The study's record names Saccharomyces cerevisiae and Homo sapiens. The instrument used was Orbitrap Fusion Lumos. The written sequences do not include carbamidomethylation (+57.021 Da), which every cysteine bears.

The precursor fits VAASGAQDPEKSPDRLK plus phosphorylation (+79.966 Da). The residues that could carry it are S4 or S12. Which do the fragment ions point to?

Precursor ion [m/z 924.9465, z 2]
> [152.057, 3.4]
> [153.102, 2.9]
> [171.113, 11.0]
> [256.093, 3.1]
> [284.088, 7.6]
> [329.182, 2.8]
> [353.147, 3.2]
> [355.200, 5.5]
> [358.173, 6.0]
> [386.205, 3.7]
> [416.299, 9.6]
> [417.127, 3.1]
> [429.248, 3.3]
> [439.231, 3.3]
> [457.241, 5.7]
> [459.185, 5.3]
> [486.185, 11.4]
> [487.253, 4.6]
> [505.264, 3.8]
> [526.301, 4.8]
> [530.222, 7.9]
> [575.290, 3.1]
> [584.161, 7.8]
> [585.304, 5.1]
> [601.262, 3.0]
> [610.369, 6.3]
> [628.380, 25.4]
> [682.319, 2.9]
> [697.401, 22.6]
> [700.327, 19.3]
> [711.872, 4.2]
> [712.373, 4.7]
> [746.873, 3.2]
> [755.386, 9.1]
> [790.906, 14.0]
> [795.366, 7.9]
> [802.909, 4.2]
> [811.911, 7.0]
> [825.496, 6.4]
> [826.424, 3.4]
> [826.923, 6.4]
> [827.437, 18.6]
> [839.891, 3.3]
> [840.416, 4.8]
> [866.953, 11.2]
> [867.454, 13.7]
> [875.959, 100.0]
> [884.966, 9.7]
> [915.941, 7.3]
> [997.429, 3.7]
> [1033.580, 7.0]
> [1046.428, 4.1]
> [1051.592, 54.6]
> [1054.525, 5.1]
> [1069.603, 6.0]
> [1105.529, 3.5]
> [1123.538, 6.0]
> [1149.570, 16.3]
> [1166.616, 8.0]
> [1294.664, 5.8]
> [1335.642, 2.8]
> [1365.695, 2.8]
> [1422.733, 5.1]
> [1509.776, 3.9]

For b(6) at 457.241, b(8) at 700.327 and y(9) at 1149.570, S12 gives a match and placement on S4 gives none. Site: S12. Peptide: VAASGAQDPEKS(+79.97)PDRLK.

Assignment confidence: 99%
Annotation: 153.10 -> b(2)-H2O; 171.11 -> b(2); 329.18 -> b(4); 355.20 -> int PEK; 386.21 -> b(5); 416.30 -> y(3); 429.25 -> a(6); 439.23 -> b(6)-H2O; 457.24 -> b(6); 526.30 -> y(9)-H3PO4++; 575.29 -> y(9)++; 585.30 -> b(7); 610.37 -> y(5)-H2O; 628.38 -> y(5); 682.32 -> b(8)-H2O; 697.40 -> y(6)-H3PO4; 700.33 -> b(8); 711.87 -> y(13)-H3PO4++; 712.37 -> y(13)-H3PO4++ iso1; 755.39 -> y(14)-H3PO4++; 790.91 -> y(15)-H3PO4++; 802.91 -> b(16)-H3PO4++; 825.50 -> y(7)-H3PO4; 826.42 -> y(16)-H3PO4++; 826.92 -> y(16)-H3PO4++ iso1; 839.89 -> y(15)++; 875.96 -> precursor-H3PO4++; 915.94 -> precursor-H2O++; 1051.59 -> y(9)-H3PO4; 1054.53 -> b(11); 1123.54 -> b(12)-H3PO4; 1149.57 -> y(9); 1166.62 -> y(10)-H3PO4; 1422.73 -> y(13)-H3PO4; 1509.78 -> y(14)-H3PO4